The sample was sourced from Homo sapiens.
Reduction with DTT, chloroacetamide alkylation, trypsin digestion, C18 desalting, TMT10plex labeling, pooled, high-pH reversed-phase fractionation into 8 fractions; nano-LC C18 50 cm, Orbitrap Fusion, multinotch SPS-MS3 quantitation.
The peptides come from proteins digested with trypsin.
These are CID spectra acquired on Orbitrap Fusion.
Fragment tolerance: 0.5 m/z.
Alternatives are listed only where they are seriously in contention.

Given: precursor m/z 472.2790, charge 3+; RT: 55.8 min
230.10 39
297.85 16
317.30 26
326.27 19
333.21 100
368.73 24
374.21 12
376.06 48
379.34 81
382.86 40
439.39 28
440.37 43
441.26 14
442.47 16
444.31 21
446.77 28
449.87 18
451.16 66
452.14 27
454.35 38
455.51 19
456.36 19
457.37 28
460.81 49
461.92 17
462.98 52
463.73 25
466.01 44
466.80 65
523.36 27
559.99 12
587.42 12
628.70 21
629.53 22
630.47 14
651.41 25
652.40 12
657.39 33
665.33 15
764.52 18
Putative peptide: [TMT6plex]-LHNAVQM[Oxidation]K[TMT6plex]
Est. probability: 0.95
Modifications: a TMT 6/10/11-plex tag on the N-terminus, oxidation on M7 and a TMT 6/10/11-plex tag on K8; Molecular formula: C56[13C]8H109N15[15N]2O16S; Error: -1.2 ppm; Share of listed intensity explained: 28%; Backbone bonds with an ion: 4 of 7; Protein: Macoilin (MACO1, Q8N5G2); Location: 439-446; Neutral mass: 1413.815 Da
Ions assigned:
230.10 39 ?
297.85 16 b3 2+
317.30 26 ?
326.27 19 y3 2+
333.21 100 b4 2+
368.73 24 ?
374.21 12 ?
376.06 48 y4 2+ or y1
379.34 81 ?
382.86 40 b5 2+
439.39 28 ?
440.37 43 ?
441.26 14 ?
442.47 16 ?
444.31 21 ?
446.77 28 b6 2+
449.87 18 ?
451.16 66 ?
452.14 27 ?
454.35 38 ?
455.51 19 ?
456.36 19 ?
457.37 28 ?
460.81 49 ?
461.92 17 ?
462.98 52 ?
463.73 25 ?
466.01 44 ?
466.80 65 ?
523.36 27 y2
559.99 12 ?
587.42 12 ?
628.70 21 ?
629.53 22 ?
630.47 14 ?
651.41 25 y3
652.40 12 y3 isotope
657.39 33 ?
665.33 15 b4
764.52 18 b5